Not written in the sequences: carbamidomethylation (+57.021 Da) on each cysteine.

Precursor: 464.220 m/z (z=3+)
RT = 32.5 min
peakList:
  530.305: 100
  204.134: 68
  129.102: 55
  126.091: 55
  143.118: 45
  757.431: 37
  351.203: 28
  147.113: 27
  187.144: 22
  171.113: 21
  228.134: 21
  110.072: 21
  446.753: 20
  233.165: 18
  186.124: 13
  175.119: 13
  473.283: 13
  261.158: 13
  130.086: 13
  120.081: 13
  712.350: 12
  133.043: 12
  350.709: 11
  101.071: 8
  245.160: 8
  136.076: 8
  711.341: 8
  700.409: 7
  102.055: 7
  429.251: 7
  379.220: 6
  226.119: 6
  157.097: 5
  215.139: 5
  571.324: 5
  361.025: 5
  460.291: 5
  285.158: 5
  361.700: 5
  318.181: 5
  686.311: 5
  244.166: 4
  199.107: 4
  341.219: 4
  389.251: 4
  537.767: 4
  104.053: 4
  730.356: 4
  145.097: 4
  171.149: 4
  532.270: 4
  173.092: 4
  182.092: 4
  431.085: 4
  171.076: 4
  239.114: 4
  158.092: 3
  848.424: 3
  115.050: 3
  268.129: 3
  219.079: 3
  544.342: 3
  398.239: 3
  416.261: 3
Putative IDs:
- GVCPEMEQAGGKK (90%)
PTMs: only the fixed ones
Calculated mass: 1389.6381 Da
Matched intensity: 18%
Cleavages seen: 6 of 12
Protein: Metabotropic glutamate receptor 7 (GRM7, Q14831)
Organism: Homo sapiens
Annotated peaks: y1 +K (147.113), y4 +GGK (389.251), y5 +A (460.291), y8 +MEQ (848.424), y10^2 +PE (537.767), b2 +GV (157.097), y1-NH3 (130.086), y6-NH3 (571.324), a2 (129.102), imm Q (101.071), imm E (102.055), imm M (104.053), imm C(cam) (133.043)

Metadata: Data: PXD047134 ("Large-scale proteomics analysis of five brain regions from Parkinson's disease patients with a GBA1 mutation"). In terms of species, the sample is from Homo sapiens. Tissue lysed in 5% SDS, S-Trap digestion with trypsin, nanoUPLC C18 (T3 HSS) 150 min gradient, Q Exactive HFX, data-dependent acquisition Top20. Conditions of this sample: material: brain tissue; clinical group: idiopathic Parkinson's disease. The protease here was trypsin. Fragmentation | HCD.